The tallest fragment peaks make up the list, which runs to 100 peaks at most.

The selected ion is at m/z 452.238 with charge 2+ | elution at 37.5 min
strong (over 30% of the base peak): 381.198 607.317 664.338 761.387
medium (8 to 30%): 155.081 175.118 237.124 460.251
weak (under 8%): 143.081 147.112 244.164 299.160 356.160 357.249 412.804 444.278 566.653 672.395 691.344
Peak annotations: 664.338 [y6] | 381.198 [y7++] | 607.317 [y5] | 761.387 [y7] | 460.251 [y4] | 155.081 [internal-PG] | 175.118 [y1] | 143.081 [b2]
Leading candidate: AAPGFGLDR
Chance of being right: 0.99
PTMs: none
Monoisotopic mass: 902.4610 Da
Bonds covered: 5 of 8
Neutral mass: 902.461 Da
Stretches of unproven order: G6-D8

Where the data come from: Source species: Arabidopsis thaliana. Digestion was done with trypsin.